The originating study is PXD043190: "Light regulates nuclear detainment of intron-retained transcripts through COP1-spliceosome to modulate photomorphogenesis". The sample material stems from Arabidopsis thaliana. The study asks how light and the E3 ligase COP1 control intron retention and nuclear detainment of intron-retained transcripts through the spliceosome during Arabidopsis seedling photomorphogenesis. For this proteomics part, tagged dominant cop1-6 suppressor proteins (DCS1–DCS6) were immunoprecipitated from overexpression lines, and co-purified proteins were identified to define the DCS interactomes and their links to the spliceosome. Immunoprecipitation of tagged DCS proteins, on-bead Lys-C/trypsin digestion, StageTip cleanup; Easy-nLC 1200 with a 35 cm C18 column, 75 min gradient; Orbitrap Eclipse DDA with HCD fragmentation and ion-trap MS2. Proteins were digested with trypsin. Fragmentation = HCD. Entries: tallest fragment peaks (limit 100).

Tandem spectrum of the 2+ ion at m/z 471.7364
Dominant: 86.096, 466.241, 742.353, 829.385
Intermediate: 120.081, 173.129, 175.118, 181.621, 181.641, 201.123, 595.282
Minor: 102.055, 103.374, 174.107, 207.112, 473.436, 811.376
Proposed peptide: ISFEGSFR, very high, 99%
Formula: C43H63N11O13
Theoretical neutral mass: 941.4607 Da
Precursor error: -2.6 ppm
Explained intensity: 83%
Backbone bonds with an ion: 5 of 7
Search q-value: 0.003
Fragment assignments:
175.118	y1
466.241	y4
595.282	y5
742.353	y6
829.385	y7
201.123	b2
811.376	y7-H2O
173.129	a2
86.096	imm(L/I)
102.055	imm(E)
120.081	imm(F)